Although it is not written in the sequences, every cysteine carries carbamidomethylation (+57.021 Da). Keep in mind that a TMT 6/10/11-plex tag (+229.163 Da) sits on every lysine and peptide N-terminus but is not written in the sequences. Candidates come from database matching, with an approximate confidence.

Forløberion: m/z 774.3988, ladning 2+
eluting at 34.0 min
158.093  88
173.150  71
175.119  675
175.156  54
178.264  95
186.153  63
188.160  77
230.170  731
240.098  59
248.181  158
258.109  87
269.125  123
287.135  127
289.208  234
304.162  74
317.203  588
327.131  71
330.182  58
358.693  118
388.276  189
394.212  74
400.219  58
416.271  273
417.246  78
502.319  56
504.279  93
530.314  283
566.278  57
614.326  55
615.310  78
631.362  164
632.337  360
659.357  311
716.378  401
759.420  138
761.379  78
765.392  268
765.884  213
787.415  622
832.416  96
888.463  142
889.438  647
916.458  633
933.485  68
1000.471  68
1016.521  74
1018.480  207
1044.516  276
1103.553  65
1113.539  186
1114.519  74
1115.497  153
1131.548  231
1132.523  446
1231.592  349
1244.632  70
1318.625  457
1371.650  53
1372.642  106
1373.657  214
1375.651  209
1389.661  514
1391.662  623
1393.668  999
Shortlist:
1. SVNEGAEQSLER, secure
Molecular formula: C60[13C]4H107N18[15N]O25
Precursor mass error: +2.6 ppm
Explained intensity: 70%
Bond coverage: 11 of 11
Residues whose order the peaks leave open: none
What each peak is: 230.170 [whole tag], 175.119 [y1], 889.438 [y8], 916.458 [b7], 787.415 [b6], 317.203 [b1], 1132.523 [y10], 716.378 [b5], 632.337 [y5], 1231.592 [y11], 659.357 [b4], 530.314 [b3], 1044.516 [b8], 416.271 [b2], 765.392 [parent-H2O²⁺], 289.208 [a1], 1131.548 [b9], 765.884 [parent-NH3²⁺], 1018.480 [y9], 388.276 [a2], 1113.539 [b9-H2O], 631.362 [a4], 1115.497 [y10-NH3], 888.463 [a7], 759.420 [a6], 287.135 [y2-NH3], 832.416 [y7], 504.279 [y4], 158.093 [y1-NH3], 258.109 [int(EQ)], 615.310 [y5-NH3], 417.246 [y3], 761.379 [y6], 1016.521 [a8], 1114.519 [b9-NH3], 304.162 [y2], 1244.632 [b10], 1000.471 [y9-H2O], 1103.553 [a9], 240.098 [int(EQ-H2O)], 400.219 [y3-NH3], 502.319 [a3], 614.326 [y5-H2O]

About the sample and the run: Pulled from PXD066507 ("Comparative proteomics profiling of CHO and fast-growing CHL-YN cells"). Derived from Cricetulus griseus. The sample: tmt channels: CHO-K1-IgG cells, CHL-YN-IgG cells, lung tissue (triplicates); fraction: 24. Cleavage enzyme: trypsin. The peptide ions were fragmented by HCD; the mass spectrometer was Orbitrap Fusion Lumos.